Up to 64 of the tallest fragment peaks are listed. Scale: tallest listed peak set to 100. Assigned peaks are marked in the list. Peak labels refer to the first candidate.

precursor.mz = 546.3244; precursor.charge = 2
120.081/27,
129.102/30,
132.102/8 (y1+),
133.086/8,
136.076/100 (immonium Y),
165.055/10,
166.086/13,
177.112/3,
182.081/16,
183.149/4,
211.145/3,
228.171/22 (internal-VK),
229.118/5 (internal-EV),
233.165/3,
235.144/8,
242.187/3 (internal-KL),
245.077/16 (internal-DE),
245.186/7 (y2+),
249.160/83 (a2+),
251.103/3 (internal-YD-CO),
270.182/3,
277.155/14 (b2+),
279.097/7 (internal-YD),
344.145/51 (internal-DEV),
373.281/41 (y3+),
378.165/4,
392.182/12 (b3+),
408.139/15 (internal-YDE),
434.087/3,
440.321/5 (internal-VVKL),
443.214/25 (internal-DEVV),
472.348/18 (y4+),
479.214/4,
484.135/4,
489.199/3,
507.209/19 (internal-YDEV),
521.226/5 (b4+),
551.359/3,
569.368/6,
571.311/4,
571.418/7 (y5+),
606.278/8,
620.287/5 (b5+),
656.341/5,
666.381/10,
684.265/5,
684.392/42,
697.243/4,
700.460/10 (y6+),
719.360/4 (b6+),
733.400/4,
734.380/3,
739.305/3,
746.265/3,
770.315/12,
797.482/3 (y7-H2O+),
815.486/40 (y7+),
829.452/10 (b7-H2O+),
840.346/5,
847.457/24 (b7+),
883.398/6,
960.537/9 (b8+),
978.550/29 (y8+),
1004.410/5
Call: IYDEVVKLL
Conf.: 0.99
Modifications: none
Calculated mass: 1090.6274 Da
Bonds covered: 8 of 8
Source protein: Tricarboxylate transport protein, mitochondrial (SLC25A1, P53007)
Protein positions: 296-304
Measured neutral mass: 1090.634 Da

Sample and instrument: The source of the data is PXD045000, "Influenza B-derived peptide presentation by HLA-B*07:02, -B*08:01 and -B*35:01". The sample was prepared from Homo sapiens. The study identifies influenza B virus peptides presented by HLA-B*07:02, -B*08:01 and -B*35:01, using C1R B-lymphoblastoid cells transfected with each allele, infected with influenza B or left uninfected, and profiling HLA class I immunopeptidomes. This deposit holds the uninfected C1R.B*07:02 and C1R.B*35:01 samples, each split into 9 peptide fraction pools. No protease digestion was performed before the peptides were measured. Instrument of acquisition: Q Exactive.